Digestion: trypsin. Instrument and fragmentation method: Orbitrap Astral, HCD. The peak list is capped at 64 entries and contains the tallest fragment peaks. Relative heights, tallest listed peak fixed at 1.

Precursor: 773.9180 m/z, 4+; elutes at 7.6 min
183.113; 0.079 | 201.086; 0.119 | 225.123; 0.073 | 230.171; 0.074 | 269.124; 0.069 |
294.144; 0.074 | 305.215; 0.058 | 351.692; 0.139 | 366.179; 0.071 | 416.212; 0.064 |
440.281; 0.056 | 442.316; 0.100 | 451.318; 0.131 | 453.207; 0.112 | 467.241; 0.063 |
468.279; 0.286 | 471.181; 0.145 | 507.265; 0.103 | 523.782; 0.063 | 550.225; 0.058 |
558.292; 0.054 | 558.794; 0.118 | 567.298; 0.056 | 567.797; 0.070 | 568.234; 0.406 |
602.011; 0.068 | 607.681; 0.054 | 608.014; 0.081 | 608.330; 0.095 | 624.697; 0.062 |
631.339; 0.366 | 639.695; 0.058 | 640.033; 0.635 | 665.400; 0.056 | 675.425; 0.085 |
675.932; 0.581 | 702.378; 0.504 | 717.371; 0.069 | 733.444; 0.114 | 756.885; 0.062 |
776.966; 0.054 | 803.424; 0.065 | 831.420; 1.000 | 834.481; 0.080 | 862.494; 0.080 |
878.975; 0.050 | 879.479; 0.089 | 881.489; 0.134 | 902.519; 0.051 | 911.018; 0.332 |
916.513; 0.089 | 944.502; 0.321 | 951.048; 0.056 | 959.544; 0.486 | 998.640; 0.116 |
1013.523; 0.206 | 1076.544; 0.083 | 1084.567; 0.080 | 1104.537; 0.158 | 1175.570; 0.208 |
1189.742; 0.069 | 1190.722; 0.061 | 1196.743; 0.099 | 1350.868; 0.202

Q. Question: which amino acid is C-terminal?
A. K (lysine).

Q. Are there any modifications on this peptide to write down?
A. Yep: a TMTpro tag on the N-terminus, carbamidomethylation on C6, a TMTpro tag on K18 and a TMTpro tag on K19.

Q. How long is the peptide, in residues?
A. 19 residues.

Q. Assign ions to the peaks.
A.
* 451.32 = y1 +K(+304.21)
* 442.32 = y2 2+ +K(+304.21)
* 1350.87 = y6
* 675.93 = y6 2+
* 733.44 = y7 2+ +D
* 776.97 = y8 2+ +S
* 862.49 = y10 2+ +GN
* 911.02 = y11 2+ +P
* 607.68 = y11 3+
* 959.54 = y12 2+ +P
* 640.03 = y12 3+
* 468.28 = b1 +(+304.21)-Y
* 631.34 = b2 +Y
* 702.38 = b3 +A
* 831.42 = b4 +E
* 944.50 = b5 +L
* 1104.54 = b6 +C(+57.02)
* 1175.57 = b7 +A
* 440.28 = a1
* 803.42 = a4
* 916.51 = a5
* 1076.54 = a6
* 201.09 = internal AE
* 269.12 = internal PGN
* 366.18 = internal PPGN
* 453.21 = internal PPGNS
* 471.18 = internal PGNSD
* 568.23 = internal PPGNSD
* 305.22 = tag ion
* 608.01 = y11 3+ M+1

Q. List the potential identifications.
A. (+304.21)-YYAELC(+57.02)APPGNSDPEQLK(+304.21)K(+304.21) 99%

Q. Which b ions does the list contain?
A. b1, b2, b3, b4, b5, b6 and b7.